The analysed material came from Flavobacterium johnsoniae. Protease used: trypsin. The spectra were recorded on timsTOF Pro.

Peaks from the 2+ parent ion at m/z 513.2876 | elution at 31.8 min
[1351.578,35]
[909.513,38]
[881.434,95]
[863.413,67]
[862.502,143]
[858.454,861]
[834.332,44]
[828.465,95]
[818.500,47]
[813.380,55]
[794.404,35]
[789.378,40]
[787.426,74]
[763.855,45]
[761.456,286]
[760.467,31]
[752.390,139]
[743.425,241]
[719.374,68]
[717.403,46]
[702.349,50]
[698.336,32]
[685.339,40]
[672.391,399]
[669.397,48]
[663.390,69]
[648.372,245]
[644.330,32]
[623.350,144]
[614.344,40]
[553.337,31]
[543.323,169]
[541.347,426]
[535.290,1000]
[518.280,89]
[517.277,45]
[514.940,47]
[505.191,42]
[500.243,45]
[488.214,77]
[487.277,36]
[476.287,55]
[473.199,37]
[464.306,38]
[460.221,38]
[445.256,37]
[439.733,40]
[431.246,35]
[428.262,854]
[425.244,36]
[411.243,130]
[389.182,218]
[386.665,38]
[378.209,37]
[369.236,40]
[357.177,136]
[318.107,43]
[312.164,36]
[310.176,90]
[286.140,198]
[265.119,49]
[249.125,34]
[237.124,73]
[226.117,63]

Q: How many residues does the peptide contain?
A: Peptide length = 8 residues.

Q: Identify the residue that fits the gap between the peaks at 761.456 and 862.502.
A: Gap: 101.046 | Match: threonine (T) | Residue mass: 101.048

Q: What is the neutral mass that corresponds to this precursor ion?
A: 1024.561 Da = 2 × (m/z − 1.00728).

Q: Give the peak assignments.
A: 310.176 y2+ +YK, 535.290 y4+ +PQ, 648.372 y5+ +I, 761.456 y6+ +I, 862.502 y7+ +T, 265.119 b2+ +YT, 517.277 y4-H2O+, 237.124 a2+, 389.182 internal PQY

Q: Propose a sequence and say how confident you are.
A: YTIIPQYK
Certainty: almost certain

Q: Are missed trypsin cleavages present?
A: Missed cleavages: none.

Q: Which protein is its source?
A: BatD protein (BKM63_04780, A0A1J7CPS3), residues 357 to 364 (not unique: other genes encoding it, 1).

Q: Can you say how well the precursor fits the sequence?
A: A theoretical m/z of 513.2869 puts the error at +1.3 ppm.